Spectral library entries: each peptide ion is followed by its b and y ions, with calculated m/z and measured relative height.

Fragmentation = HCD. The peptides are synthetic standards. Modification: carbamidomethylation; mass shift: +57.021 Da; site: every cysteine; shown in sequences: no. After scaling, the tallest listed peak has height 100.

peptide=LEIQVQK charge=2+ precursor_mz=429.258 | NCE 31
147.113 37 y(1)
243.134 68 b(2)
275.171 24 y(2)
308.195 8 y(5)^2+
374.240 33 y(3)
484.277 11 b(4)
502.298 21 y(4)
615.382 100 y(5)
744.425 52 y(6)

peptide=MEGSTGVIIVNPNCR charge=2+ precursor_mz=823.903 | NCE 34
175.119 7 y(1)
261.090 23 b(2)
318.112 19 b(3)
335.150 4 y(2)
405.144 3 b(4)
449.193 1 y(3)
546.245 47 y(4)
563.213 3 b(6)
660.288 53 y(5)
662.281 5 b(7)
759.357 58 y(6)
775.365 3 b(8)
872.441 77 y(7)
985.525 100 y(8)
1084.593 17 y(9)
1141.615 41 y(10)
1242.662 16 y(11)
1329.694 4 y(12)
1386.716 12 y(13)

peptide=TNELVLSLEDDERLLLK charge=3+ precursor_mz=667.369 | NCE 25
147.113 3 y(1)
187.144 1 y(3)^2+
216.098 48 b(2)
260.197 3 y(2)
321.737 1 y(5)^2+
345.140 36 b(3)
373.281 1 y(3)
386.258 1 y(6)^2+
443.771 1 y(7)^2+
458.225 16 b(4)
486.365 1 y(4)
501.285 1 y(8)^2+
557.293 7 b(5)
565.806 3 y(9)^2+
622.348 8 y(10)^2+
642.466 1 y(5)
665.864 36 y(11)^2+
670.377 2 b(6)
722.406 100 y(12)^2+
757.409 1 b(7)
757.870 1 b(13)^2+
771.509 1 y(6)
771.940 92 y(13)^2+
814.412 1 b(14)^2+
828.483 53 y(14)^2+
870.493 1 b(8)
870.954 1 b(15)^2+
886.536 1 y(7)
893.004 65 y(15)^2+
950.025 7 y(16)^2+
1001.563 1 y(8)
1130.605 1 y(9)
1243.689 1 y(10)
1330.721 1 y(11)
1443.805 1 y(12)

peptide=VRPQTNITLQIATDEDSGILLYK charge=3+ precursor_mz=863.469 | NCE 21
147.113 17 y(1)
256.177 16 b(2)
310.176 42 y(2)
423.260 28 y(3)
455.759 16 b(8)^2+
512.301 16 b(9)^2+
536.344 21 y(4)
576.330 100 b(10)^2+
627.317 16 y(11)^2+
632.872 95 b(11)^2+
649.428 8 y(5)
668.391 61 b(12)^2+
706.450 11 y(6)
718.915 27 b(13)^2+
719.377 26 y(13)^2+
783.406 11 y(14)^2+
793.482 18 y(7)
809.463 18 b(7)
839.949 9 y(15)^2+
840.949 24 b(15)^2+
898.463 10 b(16)^2+
908.509 28 y(8)
910.510 18 b(8)
1023.595 22 b(9)
1027.032 9 b(19)^2+
1037.551 22 y(9)
1083.574 17 b(20)^2+
1140.116 28 b(21)^2+
1151.653 34 b(10)
1152.578 43 y(10)
1221.647 12 b(22)^2+
1253.626 78 y(11)
1264.737 12 b(11)
1324.663 79 y(12)
1437.747 20 y(13)

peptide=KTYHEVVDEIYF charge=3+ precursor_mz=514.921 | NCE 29
166.086 100 y(1)
329.150 33 y(2)
379.695 1 b(6)^2+
429.229 3 b(7)^2+
486.743 12 b(8)^2+
530.272 2 b(4)
551.264 63 b(9)^2+
607.806 25 b(10)^2+
659.315 1 b(5)
689.338 5 b(11)^2+
758.383 5 b(6)
857.452 3 b(7)
972.479 2 b(8)
1101.521 22 b(9)
1214.605 7 b(10)

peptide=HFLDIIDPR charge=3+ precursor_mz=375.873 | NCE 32
136.589 1 y(2)^2+
175.119 22 y(1)
272.172 100 y(2)
285.135 22 b(2)
387.199 3 y(3)
398.219 5 b(3)
421.243 1 y(7)^2+
500.283 1 y(4)
513.246 32 b(4)
626.330 6 b(5)